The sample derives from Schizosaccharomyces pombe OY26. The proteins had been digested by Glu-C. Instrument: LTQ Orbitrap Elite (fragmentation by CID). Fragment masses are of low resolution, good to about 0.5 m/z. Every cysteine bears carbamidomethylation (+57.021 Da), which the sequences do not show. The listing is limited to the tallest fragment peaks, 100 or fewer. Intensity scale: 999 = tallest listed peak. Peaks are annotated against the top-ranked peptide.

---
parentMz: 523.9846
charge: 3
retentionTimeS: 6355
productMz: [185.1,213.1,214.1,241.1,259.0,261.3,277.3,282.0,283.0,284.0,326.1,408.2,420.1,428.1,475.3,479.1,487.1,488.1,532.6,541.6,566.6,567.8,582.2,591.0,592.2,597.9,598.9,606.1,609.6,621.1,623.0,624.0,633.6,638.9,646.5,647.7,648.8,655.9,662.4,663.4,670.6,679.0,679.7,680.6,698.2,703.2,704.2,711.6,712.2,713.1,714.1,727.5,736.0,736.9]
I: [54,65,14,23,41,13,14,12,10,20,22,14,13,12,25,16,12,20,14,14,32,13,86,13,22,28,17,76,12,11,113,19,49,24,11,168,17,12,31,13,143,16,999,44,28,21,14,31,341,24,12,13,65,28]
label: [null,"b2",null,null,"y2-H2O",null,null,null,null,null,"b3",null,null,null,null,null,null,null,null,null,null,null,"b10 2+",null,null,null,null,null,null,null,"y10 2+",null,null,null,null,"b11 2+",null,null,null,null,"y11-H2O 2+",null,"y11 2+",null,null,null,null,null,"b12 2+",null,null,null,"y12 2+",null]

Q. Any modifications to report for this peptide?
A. None.

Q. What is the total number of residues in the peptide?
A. Residue count: 13.

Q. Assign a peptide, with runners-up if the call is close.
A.
- VLILKVLRQVMEE, probability 99%

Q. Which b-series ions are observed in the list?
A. b2, b3, b10, b11 and b12.

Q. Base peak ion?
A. The identity of the m/z 679.7 peak is y11 2+: the last 11 residues (ILKVLRQVMEE), charge 2+.